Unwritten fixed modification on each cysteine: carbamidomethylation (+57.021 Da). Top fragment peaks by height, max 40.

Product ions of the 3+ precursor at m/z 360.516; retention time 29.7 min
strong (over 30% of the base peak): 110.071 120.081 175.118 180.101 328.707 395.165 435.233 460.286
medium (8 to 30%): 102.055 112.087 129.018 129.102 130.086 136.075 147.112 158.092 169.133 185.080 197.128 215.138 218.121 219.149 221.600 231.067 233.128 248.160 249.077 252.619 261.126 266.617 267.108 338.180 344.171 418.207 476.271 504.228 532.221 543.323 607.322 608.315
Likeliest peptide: (+27.99)-THQHIPYR
Confidence: 0.85
Not ruled out: -
PTMs: formylation on the N-terminus | Matched intensity: 44% | Cleavages seen: 6 of 7 | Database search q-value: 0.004
Matched peaks:
mz,ion
175.118,y1
338.180,y2
435.233,y3
218.121,y3^2+
267.108,b2
395.165,b3
532.221,b4
266.617,b4^2+
158.092,y1-NH3
418.207,y3-NH3
102.055,a1
504.228,a4
110.071,imm(H)
112.087,imm(R-NH3)
136.075,imm(Y)

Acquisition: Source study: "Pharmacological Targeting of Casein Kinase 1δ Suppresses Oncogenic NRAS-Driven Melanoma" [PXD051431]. The sample comes from Homo sapiens. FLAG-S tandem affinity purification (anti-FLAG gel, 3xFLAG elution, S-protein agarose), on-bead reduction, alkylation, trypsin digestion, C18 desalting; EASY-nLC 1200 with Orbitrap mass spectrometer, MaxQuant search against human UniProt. Conditions of this sample: material: cells; treatment: bait: FLAG-S-USP46; extract: tandem affinity purification (anti-FLAG then S-protein). Enzymatic digestion was performed using trypsin. Instrument and fragmentation method: Q Exactive, HCD.